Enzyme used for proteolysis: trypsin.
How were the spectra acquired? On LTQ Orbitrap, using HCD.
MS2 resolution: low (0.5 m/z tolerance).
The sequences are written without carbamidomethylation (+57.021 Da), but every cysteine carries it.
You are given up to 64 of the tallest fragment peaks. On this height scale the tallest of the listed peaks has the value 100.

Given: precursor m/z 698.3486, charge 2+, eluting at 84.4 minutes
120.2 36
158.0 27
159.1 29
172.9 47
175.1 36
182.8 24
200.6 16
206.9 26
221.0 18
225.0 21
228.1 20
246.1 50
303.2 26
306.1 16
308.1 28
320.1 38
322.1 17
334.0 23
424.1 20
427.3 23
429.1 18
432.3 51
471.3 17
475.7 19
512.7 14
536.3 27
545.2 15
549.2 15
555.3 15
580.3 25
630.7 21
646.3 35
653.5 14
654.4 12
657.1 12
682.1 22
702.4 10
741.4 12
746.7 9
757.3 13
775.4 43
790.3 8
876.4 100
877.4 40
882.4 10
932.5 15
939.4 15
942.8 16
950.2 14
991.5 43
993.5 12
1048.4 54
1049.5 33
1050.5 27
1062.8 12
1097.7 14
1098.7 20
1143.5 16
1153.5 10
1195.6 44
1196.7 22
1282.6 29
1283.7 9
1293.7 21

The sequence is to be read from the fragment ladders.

Precursor: m/z 698.3486; charge: 2+; neutral mass: 1394.683 Da.

y series (read from the C-terminus; start 19.018, water plus a proton):
y1 175.1: +156.1 = R
y2 246.1: +71.0 = A
y3 432.3: +186.2 = W
y5 646.3: +214.0 = possibly D + V, or L/I + T
y6 775.4: +129.1 = E
y7 876.4: +101.0 = T
y8 991.5: +115.1 = D
y9 1048.4: +56.9 = G
y10 1195.6: +147.2 = F
y11 1282.6: +87.0 = S
MH+ - last y ion: 113.1 = L/I

Sequence with mass gaps: LSFGDTE[214.0]WAR. Mass does not tell L from I, so L stands for either.

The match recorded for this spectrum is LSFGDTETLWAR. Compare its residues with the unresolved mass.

- TL: calculated 214.132, observed 214.0
The whole peptide comes to 1394.683 Da, against 1394.683 measured.

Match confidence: 99%
Assigned peaks:
imm. F	120.2
imm. W	159.1
y1	175.1
y2-H2O	228.1
y2	246.1
a3	320.1
y3	432.3
y5	646.3
y6	775.4
y7	876.4
y7 isotope	877.4
y8	991.5
y9	1048.4
y9 isotope	1049.5
y10	1195.6
y10 isotope	1196.7
y11	1282.6
y11 isotope	1283.7